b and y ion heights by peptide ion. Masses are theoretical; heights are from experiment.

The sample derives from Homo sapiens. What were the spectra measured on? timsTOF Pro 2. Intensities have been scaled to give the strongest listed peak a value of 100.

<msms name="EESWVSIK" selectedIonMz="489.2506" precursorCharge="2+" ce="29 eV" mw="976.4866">
<Mz>259.092 260.197 346.124 347.229 446.297 532.204 632.377 719.409 848.451</Mz>
<RelativeIntensity>6 22 7 62 100 6 23 43 17</RelativeIntensity>
<ann>"b_2" "y_2" "b_3" "y_3" "y_4" "b_4" "y_5" "y_6" "y_7"</ann>
</msms>

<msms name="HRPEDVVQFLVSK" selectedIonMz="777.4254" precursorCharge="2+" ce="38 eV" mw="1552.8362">
<Mz>234.145 294.167 333.213 446.297 520.263 635.290 734.358 820.493 833.426 919.561 961.485 1108.553 1320.706</Mz>
<RelativeIntensity>91 84 100 36 100 73 78 87 96 44 82 36 20</RelativeIntensity>
<ann>"y_2" "b_2" "y_3" "y_4" "b_4" "b_5" "b_6" "y_7" "b_7" "y_8" "b_8" "b_9" "b_11"</ann>
</msms>

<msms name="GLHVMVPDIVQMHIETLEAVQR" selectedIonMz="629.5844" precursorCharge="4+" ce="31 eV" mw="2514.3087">
<Mz>308.172 367.705 402.246 407.240 473.283 538.281 602.326 637.349 777.409 849.429 900.960 939.991</Mz>
<RelativeIntensity>17 68 18 37 18 93 83 68 85 77 100 78</RelativeIntensity>
<ann>"b_3" "b_7++" "y_3" "b_4" "y_4" "b_5" "y_5" "b_6" "y_13++" "b_8" "b_16++" "y_16++"</ann>
</msms>

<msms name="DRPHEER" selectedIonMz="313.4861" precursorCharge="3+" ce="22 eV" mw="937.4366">
<Mz>272.135 285.635 304.162 334.162 369.188 412.212 433.204 506.247 570.263 667.316</Mz>
<RelativeIntensity>7 3 36 23 6 15 100 12 32 8</RelativeIntensity>
<ann>"b_2" "y_4++" "y_2" "y_5++" "b_3" "y_6++" "y_3" "b_4" "y_4" "y_5"</ann>
</msms>

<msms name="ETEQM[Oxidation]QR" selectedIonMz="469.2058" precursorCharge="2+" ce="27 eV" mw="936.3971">
<Mz>231.098 303.178 450.213 578.271 707.314 808.362</Mz>
<RelativeIntensity>20 100 48 64 85 33</RelativeIntensity>
<ann>"b_2" "y_2" "y_3" "y_4" "y_5" "y_6"</ann>
</msms>

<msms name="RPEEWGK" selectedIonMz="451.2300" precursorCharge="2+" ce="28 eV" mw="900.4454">
<Mz>204.134 254.161 383.204 390.214 512.246 519.256 648.299 698.326 745.352 755.347</Mz>
<RelativeIntensity>46 26 46 27 100 11 16 39 13 60</RelativeIntensity>
<ann>"y_2" "b_2" "b_3" "y_3" "b_4" "y_4" "y_5" "b_5" "y_6" "b_6"</ann>
</msms>

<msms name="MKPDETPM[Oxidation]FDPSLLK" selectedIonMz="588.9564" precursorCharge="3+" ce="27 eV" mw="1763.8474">
<Mz>260.143 260.197 279.186 351.660 373.281 400.186 410.234 473.704 532.278 547.238 557.366 582.802 601.265 604.752 672.393 702.313 753.363 817.411 819.461 946.401 966.496 1063.549</Mz>
<RelativeIntensity>7 27 42 42 31 34 26 27 100 47 37 30 8 45 7 42 66 42 10 42 8 15</RelativeIntensity>
<ann>"b_2" "y_2" "y_5++" "b_6++" "y_3" "b_7++" "y_7++" "b_8++" "y_9++" "b_9++" "y_5" "y_10++" "b_5" "b_10++" "y_6" "b_6" "y_13++" "y_14++" "y_7" "b_8" "y_8" "y_9"</ann>
</msms>

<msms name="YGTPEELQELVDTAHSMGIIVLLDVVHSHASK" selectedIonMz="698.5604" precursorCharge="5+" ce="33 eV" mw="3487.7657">
<Mz>221.092 234.145 322.140 333.670 419.193 432.738 442.241 490.251 529.273 546.793 548.235 603.336 652.870 666.332 677.278 709.412 765.400 790.362 794.464 859.985 864.469 903.501 918.420 972.030 979.496 979.944 1007.549 1036.486 1047.463 1092.580 1205.664</Mz>
<RelativeIntensity>55 47 73 22 24 85 62 43 34 91 48 72 46 48 100 38 69 20 37 52 13 48 45 26 67 30 9 36 37 25 20</RelativeIntensity>
<ann>"b_2" "y_2" "b_3" "y_6++" "b_4" "y_8++" "y_4" "y_9++" "y_5" "y_10++" "b_5" "y_11++" "y_12++" "y_6" "b_6" "y_13++" "y_7" "b_7" "y_15++" "y_16++" "y_8" "y_17++" "b_8" "y_18++" "y_9" "b_18++" "y_19++" "b_19++" "b_9" "y_10" "y_11"</ann>
</msms>

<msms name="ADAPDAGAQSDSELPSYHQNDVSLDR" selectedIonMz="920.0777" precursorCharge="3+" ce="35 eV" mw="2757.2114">
<Mz>355.161 470.188 490.262 541.225 598.247 669.284 715.837 797.342 818.400 884.374 906.887 981.445 1080.993 1083.518 1109.504 1202.536 1251.062</Mz>
<RelativeIntensity>36 41 76 100 98 59 88 52 22 36 36 21 47 19 71 22 45</RelativeIntensity>
<ann>"b_4" "b_5" "y_4" "b_6" "b_7" "b_8" "y_12++" "b_9" "y_7" "b_10" "b_18++" "y_17++" "y_19++" "y_9" "y_20++" "y_22++" "y_23++"</ann>
</msms>

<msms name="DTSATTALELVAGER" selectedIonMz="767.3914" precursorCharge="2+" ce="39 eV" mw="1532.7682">
<Mz>217.082 304.114 304.162 361.183 375.151 432.220 476.199 531.289 577.246 644.373 648.284 761.368 773.415 886.499 890.410 957.536 1003.494 1058.584 1102.563 1159.632 1317.701</Mz>
<RelativeIntensity>21 16 6 29 36 43 32 95 28 47 7 20 77 100 26 31 12 25 12 33 17</RelativeIntensity>
<ann>"b_2" "b_3" "y_2" "y_3" "b_4" "y_4" "b_5" "y_5" "b_6" "y_6" "b_7" "b_8" "y_7" "y_8" "b_9" "y_9" "b_10" "y_10" "b_11" "y_11" "y_13"</ann>
</msms>

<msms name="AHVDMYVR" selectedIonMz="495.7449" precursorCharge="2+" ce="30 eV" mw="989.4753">
<Mz>209.103 308.172 423.199 437.251 554.239 568.291 683.318 717.302 782.387 816.371 919.445</Mz>
<RelativeIntensity>11 20 16 22 16 32 100 3 73 7 13</RelativeIntensity>
<ann>"b_2" "b_3" "b_4" "y_3" "b_5" "y_4" "y_5" "b_6" "y_6" "b_7" "y_7"</ann>
</msms>

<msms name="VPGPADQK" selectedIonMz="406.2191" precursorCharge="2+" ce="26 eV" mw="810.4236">
<Mz>275.171 351.203 390.198 422.240 461.235 537.267 665.325 712.362</Mz>
<RelativeIntensity>57 46 100 53 45 84 42 22</RelativeIntensity>
<ann>"y_2" "b_4" "y_3" "b_5" "y_4" "b_6" "b_7" "y_7"</ann>
</msms>

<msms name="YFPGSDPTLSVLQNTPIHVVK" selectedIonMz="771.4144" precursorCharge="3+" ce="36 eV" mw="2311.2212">
<Mz>311.139 346.726 465.213 482.309 518.301 574.843 595.393 667.272 692.445 793.493 823.485 880.999 907.536 953.026 1001.552 1035.595 1148.679</Mz>
<RelativeIntensity>57 51 33 22 31 100 29 13 46 40 90 63 29 16 62 27 23</RelativeIntensity>
<ann>"b_2" "y_6++" "b_4" "y_4" "y_9++" "y_10++" "y_5" "b_6" "y_6" "y_7" "y_15++" "y_16++" "y_8" "y_18++" "y_19++" "y_9" "y_10"</ann>
</msms>

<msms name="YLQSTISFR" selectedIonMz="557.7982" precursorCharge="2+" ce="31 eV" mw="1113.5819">
<Mz>277.155 322.187 405.213 409.219 522.303 623.351 706.377 710.383 838.442 951.526</Mz>
<RelativeIntensity>7 7 11 14 20 16 18 100 59 11</RelativeIntensity>
<ann>"b_2" "y_2" "b_3" "y_3" "y_4" "y_5" "b_6" "y_6" "y_7" "y_8"</ann>
</msms>